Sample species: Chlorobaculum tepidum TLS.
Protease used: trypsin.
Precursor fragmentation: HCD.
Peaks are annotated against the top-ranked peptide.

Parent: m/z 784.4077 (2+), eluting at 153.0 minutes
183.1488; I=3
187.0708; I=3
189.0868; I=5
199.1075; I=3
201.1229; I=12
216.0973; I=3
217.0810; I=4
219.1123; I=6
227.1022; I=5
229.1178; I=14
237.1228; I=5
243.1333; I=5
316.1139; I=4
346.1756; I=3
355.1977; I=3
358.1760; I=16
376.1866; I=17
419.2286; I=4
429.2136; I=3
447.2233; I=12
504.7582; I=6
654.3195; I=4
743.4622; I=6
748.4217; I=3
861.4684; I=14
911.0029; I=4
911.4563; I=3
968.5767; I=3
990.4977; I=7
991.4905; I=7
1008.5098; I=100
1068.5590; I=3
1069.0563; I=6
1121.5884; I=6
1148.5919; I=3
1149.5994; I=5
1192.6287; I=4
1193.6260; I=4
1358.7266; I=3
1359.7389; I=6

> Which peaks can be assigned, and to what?
y6 654.3195, y9 911.4563, y10 1008.5098, y10^2+ 504.7582, y11 1121.5884, y12 1192.6287, b2 229.1178, b3 376.1866, b4 447.2233, b11 1148.5919, y3-17 346.1756, y10-18 990.4977, y10-17 991.4905, b3-18 358.1760, b4-18 429.2136, a2 201.1229, a4 419.2286, TS internal 189.0868, FA internal 219.1123, IPGS internal 355.1977, y12 isotope 1193.6260

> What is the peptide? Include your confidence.
EVFAIPGSIFSGTSR (confidence 0.99)

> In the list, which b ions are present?
b2, b3, b4 and b11.

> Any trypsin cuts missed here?
No missed sites.